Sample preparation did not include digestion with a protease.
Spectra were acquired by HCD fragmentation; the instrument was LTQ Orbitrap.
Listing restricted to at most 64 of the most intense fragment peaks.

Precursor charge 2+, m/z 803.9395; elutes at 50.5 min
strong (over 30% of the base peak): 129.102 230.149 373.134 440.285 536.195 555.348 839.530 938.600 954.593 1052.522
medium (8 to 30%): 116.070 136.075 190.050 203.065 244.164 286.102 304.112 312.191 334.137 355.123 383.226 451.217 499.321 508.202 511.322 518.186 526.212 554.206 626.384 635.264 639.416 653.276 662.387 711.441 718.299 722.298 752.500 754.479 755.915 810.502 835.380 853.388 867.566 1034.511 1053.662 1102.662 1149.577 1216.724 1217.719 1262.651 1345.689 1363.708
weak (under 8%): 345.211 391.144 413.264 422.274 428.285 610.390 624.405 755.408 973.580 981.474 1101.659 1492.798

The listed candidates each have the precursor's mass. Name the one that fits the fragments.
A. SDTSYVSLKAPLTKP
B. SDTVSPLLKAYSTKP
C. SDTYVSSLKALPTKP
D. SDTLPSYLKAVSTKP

A fits best. Looking at matched b and y ions, we get 20 for A, 7 for B, 16 for C and 8 for D.

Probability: 99%
Annotated peaks: 116.070 is y1 | 136.075 is Imm-Y | 203.065 is b2 | 230.149 is int TK | 244.164 is y2 | 286.102 is b3-H2O | 304.112 is b3 | 312.191 is int PLT | 345.211 is y3 | 373.134 is b4-H2O | 383.226 is int APLT | 391.144 is b4 | 428.285 is int VSLK | 440.285 is y4-H2O | 451.217 is int TSYV | 526.212 is a5 | 536.195 is b5-H2O | 554.206 is b5 | 555.348 is y5 | 626.384 is y6 | 635.264 is b6-H2O | 653.276 is b6 | 722.298 is b7-H2O | 754.479 is y7 | 835.380 is b8-H2O | 853.388 is b8 | 867.566 is y8 | 954.593 is y9 | 1034.511 is b10-H2O | 1052.522 is b10 | 1053.662 is y10 | 1149.577 is b11 | 1216.724 is y11 | 1217.719 is y11+i | 1262.651 is b12 | 1345.689 is b13-H2O | 1363.708 is b13